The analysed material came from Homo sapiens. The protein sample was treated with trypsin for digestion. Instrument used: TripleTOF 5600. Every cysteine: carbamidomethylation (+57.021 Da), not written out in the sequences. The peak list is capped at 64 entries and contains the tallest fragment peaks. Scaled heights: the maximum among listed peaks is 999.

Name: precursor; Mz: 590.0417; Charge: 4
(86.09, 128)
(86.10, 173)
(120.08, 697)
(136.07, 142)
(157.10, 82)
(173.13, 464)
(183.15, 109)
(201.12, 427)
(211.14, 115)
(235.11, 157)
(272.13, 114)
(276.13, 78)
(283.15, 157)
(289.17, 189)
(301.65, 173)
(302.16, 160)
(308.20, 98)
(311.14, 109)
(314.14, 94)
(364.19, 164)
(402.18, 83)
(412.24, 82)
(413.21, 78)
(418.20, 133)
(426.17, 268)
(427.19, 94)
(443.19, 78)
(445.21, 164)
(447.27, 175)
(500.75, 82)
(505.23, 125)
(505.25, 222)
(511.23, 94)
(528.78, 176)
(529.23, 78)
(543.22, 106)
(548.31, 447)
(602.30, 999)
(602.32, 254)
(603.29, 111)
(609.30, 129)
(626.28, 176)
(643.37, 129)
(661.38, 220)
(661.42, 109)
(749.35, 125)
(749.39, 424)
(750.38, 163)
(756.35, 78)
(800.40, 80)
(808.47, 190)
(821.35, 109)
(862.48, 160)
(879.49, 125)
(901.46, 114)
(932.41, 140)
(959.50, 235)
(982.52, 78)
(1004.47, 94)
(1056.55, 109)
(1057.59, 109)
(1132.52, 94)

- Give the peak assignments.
  y2 +NR (289.17), y3 +E (418.20), y4 +S (505.23), y5 +P (602.30), y5(2+) (301.65), y6 +F (749.35), y8 +PL (959.50), y9 +P (1056.55), y9(2+) (528.78), b2 +TV (201.12), b3 +Y (364.19), b5 +FD (626.28), y2-17 (272.13), a2 (173.13), VG internal (157.10), FQ internal (276.13), PPL internal (308.20), YFD internal (426.17), imm(L/I) (86.10), imm(F) (120.08), imm(Y) (136.07)

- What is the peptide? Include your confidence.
  TVYFDFQVGEDPPLFPSENR
Chance of being right: 99%

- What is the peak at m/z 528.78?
  Ion: y9(2+). m/z: 528.78. Corresponds to the last 9 residues (PPLFPSENR), charge 2+.

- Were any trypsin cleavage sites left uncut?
  Missed cleavages: none.

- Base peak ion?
  m/z 602.30 is assigned as y5, that is, the last 5 residues (PSENR), charge 1+.

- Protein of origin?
  Transmembrane emp24 domain-containing protein 7 (TMED7, Q9Y3B3), residues 121 to 140 (other genes whose proteins hold it: 1).